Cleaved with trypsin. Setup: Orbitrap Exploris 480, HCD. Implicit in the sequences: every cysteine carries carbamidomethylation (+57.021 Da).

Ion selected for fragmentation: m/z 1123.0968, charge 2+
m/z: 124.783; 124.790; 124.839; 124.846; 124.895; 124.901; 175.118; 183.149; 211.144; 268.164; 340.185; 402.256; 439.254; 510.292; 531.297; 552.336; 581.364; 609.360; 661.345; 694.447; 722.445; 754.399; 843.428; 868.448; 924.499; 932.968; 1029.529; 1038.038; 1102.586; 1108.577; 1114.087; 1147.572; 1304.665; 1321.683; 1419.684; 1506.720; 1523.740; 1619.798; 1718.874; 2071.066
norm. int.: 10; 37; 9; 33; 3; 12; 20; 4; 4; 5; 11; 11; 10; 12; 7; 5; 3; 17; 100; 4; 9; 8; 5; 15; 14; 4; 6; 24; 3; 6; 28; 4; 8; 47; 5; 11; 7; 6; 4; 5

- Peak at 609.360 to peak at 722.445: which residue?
  The residue matching the gap of 113.085 is leucine or isoleucine (L/I), residue mass 113.084.

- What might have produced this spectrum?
  GLPLEVISN(deam)GYQISLEEARR (confidence 0.99)

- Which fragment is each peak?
  y1 175.118; y3 402.256; y4 531.297; y11 1321.683; y11^2+ 661.345; y13 1523.740; y15^2+ 868.448; y16^2+ 932.968; y18^2+ 1038.038; b3 268.164; b5 510.292; b6 609.360; b7 722.445; b9 924.499; b19 2071.066; y7-NH3 843.428; y11-NH3 1304.665; y12-NH3 1419.684; y13-NH3 1506.720; y14-NH3 1619.798; y15-NH3 1718.874; y18-NH3^2+ 1029.529; a6 581.364; a7 694.447; precursor-H2O^2+ 1114.087; int(LP-CO) 183.149; int(LP) 211.144; int(PLE) 340.185; int(PLEV) 439.254; int(PLEVI) 552.336

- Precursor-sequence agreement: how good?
  The m/z should be 1123.0948 in theory, so the error is +1.8 ppm.

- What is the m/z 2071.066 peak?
  The ion b19 accounts for m/z 2071.066: the first 19 residues (GLPLEVISNGYQISLEEAR), charge 1+.